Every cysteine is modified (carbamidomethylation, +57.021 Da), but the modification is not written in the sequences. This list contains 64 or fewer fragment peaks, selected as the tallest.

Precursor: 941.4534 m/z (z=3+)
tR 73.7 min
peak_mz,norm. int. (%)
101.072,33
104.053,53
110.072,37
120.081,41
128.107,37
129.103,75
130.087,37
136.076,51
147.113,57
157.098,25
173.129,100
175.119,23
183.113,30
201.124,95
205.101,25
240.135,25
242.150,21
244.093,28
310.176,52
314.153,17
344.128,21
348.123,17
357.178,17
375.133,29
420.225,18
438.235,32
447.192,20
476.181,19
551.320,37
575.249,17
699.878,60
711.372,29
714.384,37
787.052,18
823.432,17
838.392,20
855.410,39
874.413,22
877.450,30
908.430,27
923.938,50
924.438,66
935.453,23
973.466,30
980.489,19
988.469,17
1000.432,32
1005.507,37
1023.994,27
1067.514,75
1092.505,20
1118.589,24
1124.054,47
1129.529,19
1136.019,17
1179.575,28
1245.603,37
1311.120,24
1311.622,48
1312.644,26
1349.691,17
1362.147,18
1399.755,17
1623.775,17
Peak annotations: 101.072 -> Imm-Q | 104.053 -> Imm-M | 110.072 -> Imm-H | 129.103 -> y1-H2O | 130.087 -> y1-NH3 | 136.076 -> Imm-Y | 147.113 -> y1 | 173.129 -> a2 | 183.113 -> b2-H2O | 201.124 -> b2 | 242.150 -> int(QL) | 244.093 -> int(DQ) | 310.176 -> y2 | 314.153 -> b3-H2O | 348.123 -> int(TMD) | 357.178 -> int(DQL) | 375.133 -> int(MDQ) | 420.225 -> y3-H2O | 438.235 -> y3 | 447.192 -> b4 | 476.181 -> int(TMDQ) | 551.320 -> y4 | 575.249 -> b5 | 714.384 -> y5 | 855.410 -> y13++ | 874.413 -> y21+++ | 877.450 -> y6 | 923.938 -> y14++ | 924.438 -> y14++ 13C | 935.453 -> precursor-NH3+++ | 973.466 -> y15++ | 1005.507 -> y7 | 1023.994 -> y16++ | 1067.514 -> y17++ | 1118.589 -> y8 | 1124.054 -> y18++ | 1136.019 -> b19++ | 1179.575 -> y19-NH3++ | 1245.603 -> y20++ | 1311.120 -> y21++ | 1311.622 -> y21++ 13C
Possible peptides:
* VTMDQLSTVHHEMGHIQYYLQYK picked at isotope +1 (90%)
Modifications: none
Backbone bonds with an ion: 17 of 22
Species: Homo sapiens
Precursor neutral mass: 2821.338 Da (M+1 peak)
Order taken from the database: V1-T2, H11-H15

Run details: Origin (species): Homo sapiens. Recorded for this sample: material: kidney tissue; method: LC-MS/MS, Q Exactive HF. Peptides were produced with trypsin as the protease. The peptide ions were fragmented by HCD.